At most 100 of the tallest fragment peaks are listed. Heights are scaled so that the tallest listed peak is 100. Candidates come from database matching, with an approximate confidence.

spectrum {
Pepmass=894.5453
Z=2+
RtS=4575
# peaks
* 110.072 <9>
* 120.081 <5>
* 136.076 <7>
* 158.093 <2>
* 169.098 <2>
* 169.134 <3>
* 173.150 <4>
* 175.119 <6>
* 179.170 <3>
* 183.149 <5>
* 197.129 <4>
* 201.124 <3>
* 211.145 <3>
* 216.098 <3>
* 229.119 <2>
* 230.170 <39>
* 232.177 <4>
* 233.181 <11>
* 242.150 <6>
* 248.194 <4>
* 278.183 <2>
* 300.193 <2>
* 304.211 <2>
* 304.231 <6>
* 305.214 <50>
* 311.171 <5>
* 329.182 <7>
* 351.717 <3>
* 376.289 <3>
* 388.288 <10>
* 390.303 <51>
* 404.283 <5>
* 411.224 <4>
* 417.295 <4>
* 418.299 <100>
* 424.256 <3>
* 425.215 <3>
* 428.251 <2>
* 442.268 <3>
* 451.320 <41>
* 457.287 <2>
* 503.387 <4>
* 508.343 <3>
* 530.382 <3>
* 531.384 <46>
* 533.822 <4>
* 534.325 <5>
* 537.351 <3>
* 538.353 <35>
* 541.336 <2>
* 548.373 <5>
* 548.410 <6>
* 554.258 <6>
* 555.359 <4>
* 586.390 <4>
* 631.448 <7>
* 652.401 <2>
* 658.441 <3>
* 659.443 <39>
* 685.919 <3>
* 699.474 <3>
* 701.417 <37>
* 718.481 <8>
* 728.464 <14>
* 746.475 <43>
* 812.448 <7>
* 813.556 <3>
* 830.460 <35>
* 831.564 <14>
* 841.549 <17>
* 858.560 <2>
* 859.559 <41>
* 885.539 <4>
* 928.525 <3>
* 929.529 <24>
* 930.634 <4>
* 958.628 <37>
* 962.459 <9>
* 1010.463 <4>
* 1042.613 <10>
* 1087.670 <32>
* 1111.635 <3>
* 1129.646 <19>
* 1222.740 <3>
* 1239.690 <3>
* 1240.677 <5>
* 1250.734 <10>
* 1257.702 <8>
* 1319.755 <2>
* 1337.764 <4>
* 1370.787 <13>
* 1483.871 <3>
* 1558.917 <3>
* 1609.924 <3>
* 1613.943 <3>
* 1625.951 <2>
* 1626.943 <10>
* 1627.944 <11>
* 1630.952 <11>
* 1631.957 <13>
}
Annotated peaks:
  136.076 immonium Y
  201.124 internal-SL
  216.098 internal-QS
  229.119 internal-VE
  242.150 internal-LQ
  300.193 internal-SLV
  305.214 cleaved tag
  311.171 internal-LQS-H2O
  329.182 internal-LQS
  390.303 a1
  418.299 b1
  428.251 internal-QSLV
  442.268 internal-LQSL
  451.320 y1
  503.387 a2
  531.384 b2
  538.353 y2
  631.448 a3
  659.443 b3
  701.417 y3
  718.481 a4
  728.464 b4-H2O
  746.475 b4
  812.448 y4-H2O
  830.460 y4
  831.564 a5
  841.549 b5-H2O
  859.559 b5
  885.539 precursor-H2O++
  929.529 y5
  930.634 a6
  958.628 b6
  1042.613 y6
  1087.670 b7
  1111.635 y7-H2O
  1129.646 y7
  1222.740 a8
  1239.690 y8-H2O
  1240.677 y8-NH3
  1250.734 b8
  1257.702 y8
  1319.755 b9-H2O
  1337.764 b9
  1370.787 y9
Candidates: {"(+304.21)-ILQSLVEYSK(+304.21)": "firm, 99%"}
Mods: a TMTpro tag on the N-terminus and a TMTpro tag on K10
Elemental formula: C70[13C]14H140N14[15N]4O23
Precursor mass error: +3.9 ppm
Bond coverage: 9 of 9
Protein match: Protein Hook homolog 2 (Hook2, Q7TMK6)
Location: 75-84
Protein's organism: Mus musculus
Neutral mass: 1787.076 Da

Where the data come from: Sample species: Mus musculus. The sample: run type: fraction series; material: liver; fraction: 15. Proteins were subjected to digestion with trypsin. These are HCD spectra acquired on Orbitrap Exploris 480.